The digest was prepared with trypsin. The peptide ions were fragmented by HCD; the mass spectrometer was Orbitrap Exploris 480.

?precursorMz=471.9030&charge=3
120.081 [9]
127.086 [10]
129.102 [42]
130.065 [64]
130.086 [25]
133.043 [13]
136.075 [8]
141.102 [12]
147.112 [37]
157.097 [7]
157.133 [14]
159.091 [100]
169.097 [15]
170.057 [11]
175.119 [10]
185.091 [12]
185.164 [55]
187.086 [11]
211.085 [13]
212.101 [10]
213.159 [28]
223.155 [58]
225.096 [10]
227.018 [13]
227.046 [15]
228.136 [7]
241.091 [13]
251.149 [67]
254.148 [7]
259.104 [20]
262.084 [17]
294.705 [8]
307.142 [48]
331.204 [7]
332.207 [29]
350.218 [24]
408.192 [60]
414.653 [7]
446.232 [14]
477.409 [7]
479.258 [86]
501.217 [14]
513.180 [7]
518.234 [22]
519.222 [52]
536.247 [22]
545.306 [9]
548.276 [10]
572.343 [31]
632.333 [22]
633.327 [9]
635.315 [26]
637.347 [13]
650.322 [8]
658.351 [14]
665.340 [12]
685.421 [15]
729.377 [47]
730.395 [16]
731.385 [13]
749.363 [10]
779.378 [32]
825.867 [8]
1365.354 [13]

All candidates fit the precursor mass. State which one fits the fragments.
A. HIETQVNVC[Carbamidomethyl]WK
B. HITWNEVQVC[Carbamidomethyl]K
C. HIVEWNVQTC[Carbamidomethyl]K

Answer: C
b and y ions matched to peaks: 2 for A, 4 for B and 11 for C.

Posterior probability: 0.99
Peak assignments:
ion	m/z
y1	147.11
y2	307.14
y3	408.19
y4	536.25
y5	635.32
y6	749.36
b2	251.15
b3	350.22
b4	479.26
b5	665.34
b6	779.38
y1-H2O	129.10
y1-NH3	130.09
y4-H2O	518.23
y4-NH3	519.22
b3-H2O	332.21
a2	223.16
a5	637.35
IV-CO internal	185.16
IV internal	213.16
VQ internal	228.14
TC[Carbamidomethyl] internal	262.08
C(cam) immonium	133.04
W immonium	159.09